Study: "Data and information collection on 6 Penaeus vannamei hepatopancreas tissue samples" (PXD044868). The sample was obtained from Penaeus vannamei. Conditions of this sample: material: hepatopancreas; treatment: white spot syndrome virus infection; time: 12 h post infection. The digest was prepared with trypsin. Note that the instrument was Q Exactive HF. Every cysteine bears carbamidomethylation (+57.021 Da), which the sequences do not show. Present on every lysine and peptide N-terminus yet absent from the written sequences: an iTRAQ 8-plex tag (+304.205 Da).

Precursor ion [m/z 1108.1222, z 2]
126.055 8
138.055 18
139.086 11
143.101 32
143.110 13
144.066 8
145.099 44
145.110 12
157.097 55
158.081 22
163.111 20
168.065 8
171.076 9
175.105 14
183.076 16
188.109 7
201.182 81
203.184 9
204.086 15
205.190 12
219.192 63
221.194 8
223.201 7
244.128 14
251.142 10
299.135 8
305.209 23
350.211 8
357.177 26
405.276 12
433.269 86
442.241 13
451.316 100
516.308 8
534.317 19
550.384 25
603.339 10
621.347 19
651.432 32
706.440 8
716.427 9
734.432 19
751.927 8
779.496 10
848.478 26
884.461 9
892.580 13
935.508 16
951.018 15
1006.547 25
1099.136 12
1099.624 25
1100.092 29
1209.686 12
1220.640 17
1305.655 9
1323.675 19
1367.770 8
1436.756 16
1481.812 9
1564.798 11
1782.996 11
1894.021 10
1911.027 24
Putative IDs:
  QTSLNSATSELQTVK - 99%
Mods: only the fixed ones; Formula: C80[13C]14H163N25[15N]2O33; Precursor mass error: -0.8 ppm; Intensity explained: 46%; Cleavages seen: 12 of 14; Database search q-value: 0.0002; Protein's organism: Penaeus vannamei; Observed mass: 2214.230 Da; Stretches of unproven order: T8-E10
Marked peaks: y1 451.32, y2 550.38, y3 651.43, y4 779.50, y5 892.58, y8 1209.69, y10 1367.77, y11 1481.81, y14 1783.00, b1 433.27, b2 534.32, b3 621.35, b4 734.43, b5 848.48, b6 935.51, b7 1006.55, b10 1323.68, b11 1436.76, b12 1564.80, b2-H2O 516.31, b3-H2O 603.34, b4-H2O 716.43, b10-H2O 1305.66, a1 405.28, a4 706.44, precursor-H2O^2+ 1099.14, precursor-NH3^2+ 1099.62, whole tag 305.21